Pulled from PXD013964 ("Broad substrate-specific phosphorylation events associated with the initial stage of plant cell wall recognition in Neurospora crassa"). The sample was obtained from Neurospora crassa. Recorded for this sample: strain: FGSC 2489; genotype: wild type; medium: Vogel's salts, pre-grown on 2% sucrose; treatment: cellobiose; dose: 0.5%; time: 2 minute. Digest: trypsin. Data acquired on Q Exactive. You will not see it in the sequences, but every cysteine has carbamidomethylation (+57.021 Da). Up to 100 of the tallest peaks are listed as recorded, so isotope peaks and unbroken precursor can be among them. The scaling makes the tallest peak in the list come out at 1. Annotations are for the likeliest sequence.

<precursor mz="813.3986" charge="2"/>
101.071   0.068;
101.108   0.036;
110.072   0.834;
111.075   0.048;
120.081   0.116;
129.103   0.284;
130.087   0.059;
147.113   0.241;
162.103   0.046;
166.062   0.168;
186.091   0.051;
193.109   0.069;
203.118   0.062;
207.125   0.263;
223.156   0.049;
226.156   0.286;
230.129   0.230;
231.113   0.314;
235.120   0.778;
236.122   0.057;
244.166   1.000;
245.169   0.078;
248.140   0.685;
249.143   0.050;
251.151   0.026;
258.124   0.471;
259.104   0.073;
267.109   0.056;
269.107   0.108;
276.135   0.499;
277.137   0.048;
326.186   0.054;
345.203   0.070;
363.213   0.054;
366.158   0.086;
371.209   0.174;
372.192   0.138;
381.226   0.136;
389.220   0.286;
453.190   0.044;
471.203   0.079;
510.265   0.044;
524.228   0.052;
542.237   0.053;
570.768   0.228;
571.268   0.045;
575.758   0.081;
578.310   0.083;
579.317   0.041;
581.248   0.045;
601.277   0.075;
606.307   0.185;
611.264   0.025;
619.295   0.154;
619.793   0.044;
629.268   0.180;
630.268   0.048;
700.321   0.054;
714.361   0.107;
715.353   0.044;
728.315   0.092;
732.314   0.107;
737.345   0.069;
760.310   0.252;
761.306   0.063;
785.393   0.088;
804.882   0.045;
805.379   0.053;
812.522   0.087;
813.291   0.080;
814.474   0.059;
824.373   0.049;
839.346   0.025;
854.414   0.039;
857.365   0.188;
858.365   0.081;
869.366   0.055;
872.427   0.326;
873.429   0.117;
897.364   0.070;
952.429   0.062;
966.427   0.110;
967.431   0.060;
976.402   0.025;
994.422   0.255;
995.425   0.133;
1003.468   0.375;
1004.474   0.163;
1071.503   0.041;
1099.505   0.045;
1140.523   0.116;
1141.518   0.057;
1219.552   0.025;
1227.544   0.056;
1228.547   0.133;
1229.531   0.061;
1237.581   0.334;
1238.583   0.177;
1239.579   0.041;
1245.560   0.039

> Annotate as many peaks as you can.
101.071	a1
101.108	immonium K
110.072	immonium H
111.075	immonium H iso1
120.081	immonium F
129.103	y1-H2O
130.087	y1-NH3
147.113	y1
207.125	internal PH-CO
226.156	y2-H2O
235.120	internal PH
236.122	internal PH iso1
244.166	y2
245.169	y2 iso1
248.140	a2
249.143	a2 iso1
258.124	b2-H2O
259.104	b2-NH3
267.109	internal EH
269.107	internal HM
276.135	b2
277.137	b2 iso1
363.213	y3-H2O
366.158	internal PHM
371.209	b3-H2O
372.192	b3-NH3
381.226	y3
389.220	b3
453.190	internal PHMS
471.203	internal GFEH
510.265	y4
524.228	internal PHMSA
570.768	y10²⁺
571.268	y10²⁺ iso1
581.248	internal PHMSAG
606.307	b5-NH3
619.295	y11²⁺
619.793	y11²⁺ iso1
714.361	y6
737.345	b6-NH3
785.393	y7
804.882	precursor-NH3²⁺
805.379	precursor-NH3²⁺ iso1
824.373	b7-NH3
854.414	y8-H2O
872.427	y8
873.429	y8 iso1
952.429	b9-NH3
1003.468	y9
1004.474	y9 iso1
1099.505	b10-NH3
1140.523	y10
1141.518	y10 iso1
1228.547	b11-NH3
1237.581	y11
1238.583	y11 iso1
1239.579	y11 iso2
1245.560	b11

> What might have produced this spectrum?
QFLPHMSAGFEHPK
Estimated confidence: very strong, 99%

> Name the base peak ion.
It is y2 at m/z 244.166: the last 2 residues (PK), charge 1+.